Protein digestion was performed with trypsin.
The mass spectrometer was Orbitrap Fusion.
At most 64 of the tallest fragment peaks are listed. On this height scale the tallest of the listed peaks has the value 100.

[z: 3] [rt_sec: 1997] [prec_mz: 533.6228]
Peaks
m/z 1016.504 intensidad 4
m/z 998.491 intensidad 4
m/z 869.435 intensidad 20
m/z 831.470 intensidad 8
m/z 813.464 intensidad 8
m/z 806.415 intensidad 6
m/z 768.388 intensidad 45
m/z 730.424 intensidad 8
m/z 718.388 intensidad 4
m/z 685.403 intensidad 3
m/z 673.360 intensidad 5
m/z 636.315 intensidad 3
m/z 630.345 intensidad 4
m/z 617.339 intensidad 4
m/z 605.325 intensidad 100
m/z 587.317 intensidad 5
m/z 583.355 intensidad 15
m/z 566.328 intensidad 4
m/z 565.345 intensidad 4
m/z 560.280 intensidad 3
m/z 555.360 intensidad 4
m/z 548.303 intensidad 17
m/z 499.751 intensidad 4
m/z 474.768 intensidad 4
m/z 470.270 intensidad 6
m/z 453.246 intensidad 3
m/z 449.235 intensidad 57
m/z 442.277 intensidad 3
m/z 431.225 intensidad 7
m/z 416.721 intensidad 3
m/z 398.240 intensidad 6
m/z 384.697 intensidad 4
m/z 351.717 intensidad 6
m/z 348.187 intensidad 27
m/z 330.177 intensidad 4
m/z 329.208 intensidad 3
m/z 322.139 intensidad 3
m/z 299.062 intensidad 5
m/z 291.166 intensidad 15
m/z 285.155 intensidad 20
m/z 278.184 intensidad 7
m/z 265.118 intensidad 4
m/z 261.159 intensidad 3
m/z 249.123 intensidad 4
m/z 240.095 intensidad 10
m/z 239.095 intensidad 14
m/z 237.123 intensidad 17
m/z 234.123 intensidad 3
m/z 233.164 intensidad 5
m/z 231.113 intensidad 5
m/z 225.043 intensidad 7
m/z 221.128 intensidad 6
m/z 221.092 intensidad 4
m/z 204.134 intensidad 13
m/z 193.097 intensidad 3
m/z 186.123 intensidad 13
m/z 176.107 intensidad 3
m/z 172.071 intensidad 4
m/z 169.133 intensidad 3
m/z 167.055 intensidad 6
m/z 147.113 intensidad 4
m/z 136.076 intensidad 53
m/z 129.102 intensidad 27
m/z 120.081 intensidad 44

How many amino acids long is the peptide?
16 residues long.

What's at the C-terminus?
K, lysine.

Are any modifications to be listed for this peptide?
No, none.

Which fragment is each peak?
| m/z | ion |
|---|---|
| 147.113 | y_1 |
| 204.134 | y_2 |
| 291.166 | y_3 |
| 348.187 | y_4 |
| 449.235 | y_5 |
| 548.303 | y_6 |
| 605.325 | y_7 |
| 768.388 | y_8 |
| 384.697 | y_8^2+ |
| 869.435 | y_9 |
| 1016.504 | y_10 |
| 186.123 | b_2 |
| 470.270 | b_5 |
| 583.355 | b_6 |
| 730.424 | b_7 |
| 831.470 | b_8 |
| 129.102 | y_1-H2O |
| 330.177 | y_4-H2O |
| 431.225 | y_5-H2O |
| 587.317 | y_7-H2O |
| 998.491 | y_10-H2O |
| 499.751 | y_10-H2O^2+ |
| 453.246 | b_5-NH3 |
| 565.345 | b_6-H2O |
| 566.328 | b_6-NH3 |
| 813.464 | b_8-H2O |
| 617.339 | b_12-H2O^2+ |
| 442.277 | a_5 |
| 555.360 | a_6 |
| 172.071 | int(NG) |
| 193.097 | int(YG-CO) |
| 221.092 | int(YG) |
| 221.128 | int(FT-CO) |
| 231.113 | int(FT-H2O) |
| 233.164 | int(LF-CO) |
| 237.123 | int(TY-CO) |
| 249.123 | int(FT) |
| 261.159 | int(LF) |
| 265.118 | int(TY) |
| 285.155 | int(NGL) |
| 322.139 | int(TYG) |
| 398.240 | int(NGLL) |
| 120.081 | imm. F |
| 136.076 | imm. Y |

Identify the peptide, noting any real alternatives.
GKNGLLFTYGVTGSGK (firm)

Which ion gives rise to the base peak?
m/z 605.325 is labelled y_7, which refers to the last 7 residues (GVTGSGK), charge 1+.